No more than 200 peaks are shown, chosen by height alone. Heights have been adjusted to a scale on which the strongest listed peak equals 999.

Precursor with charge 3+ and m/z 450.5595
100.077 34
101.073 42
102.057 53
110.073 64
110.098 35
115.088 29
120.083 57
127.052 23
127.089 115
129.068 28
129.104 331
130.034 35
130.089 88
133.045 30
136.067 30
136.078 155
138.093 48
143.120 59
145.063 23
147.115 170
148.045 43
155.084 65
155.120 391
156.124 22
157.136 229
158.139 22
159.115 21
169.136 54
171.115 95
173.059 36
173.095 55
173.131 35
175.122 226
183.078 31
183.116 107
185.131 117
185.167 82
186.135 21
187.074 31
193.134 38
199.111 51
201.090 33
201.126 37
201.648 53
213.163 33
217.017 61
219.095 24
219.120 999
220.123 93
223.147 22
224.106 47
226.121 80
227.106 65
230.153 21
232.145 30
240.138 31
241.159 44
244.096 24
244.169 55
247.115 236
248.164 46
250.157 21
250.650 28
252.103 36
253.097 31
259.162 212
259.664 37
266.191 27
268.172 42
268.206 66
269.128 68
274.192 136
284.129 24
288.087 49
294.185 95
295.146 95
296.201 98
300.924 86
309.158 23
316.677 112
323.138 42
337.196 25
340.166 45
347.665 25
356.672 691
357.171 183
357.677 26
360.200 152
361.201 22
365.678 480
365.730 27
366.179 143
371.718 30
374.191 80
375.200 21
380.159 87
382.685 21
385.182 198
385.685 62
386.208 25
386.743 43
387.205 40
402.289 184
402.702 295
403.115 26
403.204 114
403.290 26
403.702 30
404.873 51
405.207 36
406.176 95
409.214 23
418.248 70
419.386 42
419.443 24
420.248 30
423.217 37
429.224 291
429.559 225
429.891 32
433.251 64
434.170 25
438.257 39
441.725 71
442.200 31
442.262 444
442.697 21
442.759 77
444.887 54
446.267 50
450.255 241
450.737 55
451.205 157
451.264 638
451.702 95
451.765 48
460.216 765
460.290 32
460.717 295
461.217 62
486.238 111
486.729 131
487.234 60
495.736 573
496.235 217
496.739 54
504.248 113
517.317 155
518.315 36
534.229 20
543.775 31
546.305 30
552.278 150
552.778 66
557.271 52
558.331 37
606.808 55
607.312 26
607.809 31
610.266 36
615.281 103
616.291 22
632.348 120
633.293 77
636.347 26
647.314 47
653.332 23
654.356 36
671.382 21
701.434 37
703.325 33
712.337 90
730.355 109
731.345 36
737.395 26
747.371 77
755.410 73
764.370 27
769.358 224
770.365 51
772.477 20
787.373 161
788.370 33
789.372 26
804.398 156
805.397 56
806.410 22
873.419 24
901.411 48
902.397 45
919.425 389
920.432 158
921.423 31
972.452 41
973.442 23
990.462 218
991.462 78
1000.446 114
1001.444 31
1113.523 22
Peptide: M[Oxidation]VIAN[Deamidated]GDDDKVR (confidence 99%)
Calculated monoisotopic mass: 1348.6293 Da
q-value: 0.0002
Protein: UDP-N-acetylmuramate--L-alanine ligase (murC, A0A1D2KZZ0)
Location: 199-210
Stretches of unproven order: M1-V2
Peaks accounted for: {"175.12": "y1 +R", "274.19": "y2 +V", "402.29": "y3 +K", "201.65": "y3^2+", "517.32": "y4 +D", "259.16": "y4^2+", "632.35": "y5 +D", "316.68": "y5^2+", "747.37": "y6 +D", "374.19": "y6^2+", "804.40": "y7 +G", "402.70": "y7^2+", "919.43": "y8 +N[Deamidated]", "460.22": "y8^2+", "990.46": "y9 +A", "495.74": "y9^2+", "552.28": "y10^2+ +I", "247.12": "b2 +M[Oxidation]V", "360.20": "b3 +I", "193.13": "y3-NH3^2+", "250.16": "y4-H2O^2+", "250.65": "y4-NH3^2+", "365.68": "y6-NH3^2+", "787.37": "y7-NH3", "901.41": "y8-H2O", "902.40": "y8-NH3", "972.45": "y9-H2O", "973.44": "y9-NH3", "486.73": "y9-H2O^2+", "183.12": "b2-CH4SO", "296.20": "b3-CH4SO", "219.12": "a2", "429.22": "precursor-CH4SO^3+", "145.06": "internal-N[Deamidated]G-CO", "157.14": "internal-IA-CO", "173.06": "internal-N[Deamidated]G", "185.13": "internal-IA", "185.17": "internal-VI-CO", "187.07": "internal-AN[Deamidated]", "213.16": "internal-VI", "244.10": "internal-AN[Deamidated]G", "288.09": "internal-N[Deamidated]GD", "403.12": "internal-N[Deamidated]GDD", "158.14": "internal-IA-CO iso1", "186.14": "internal-IA iso1", "220.12": "a2 iso1", "259.66": "y4^2+ iso1", "361.20": "b3 iso1", "366.18": "y6-NH3^2+ iso1", "403.20": "y7^2+ iso1", "403.70": "y7^2+ iso2", "429.56": "precursor-CH4SO^3+ iso1", "429.89": "precursor-CH4SO^3+ iso2", "460.72": "y8^2+ iso1", "461.22": "y8^2+ iso2", "487.23": "y9-H2O^2+ iso1", "496.24": "y9^2+ iso1", "496.74": "y9^2+ iso2", "518.32": "y4 iso1", "552.78": "y10^2+ iso1", "788.37": "y7-NH3 iso1", "789.37": "y7-NH3 iso2", "805.40": "y7 iso1", "920.43": "y8 iso1", "991.46": "y9 iso1"}

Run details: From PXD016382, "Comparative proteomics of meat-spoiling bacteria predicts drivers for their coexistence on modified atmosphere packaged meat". Sample details: material: bacterial cells; medium: meat simulation medium; time: exponential growth phase. The digesting enzyme was trypsin. For these measurements the instrument was Q Exactive HF-X and fragmentation was done by HCD.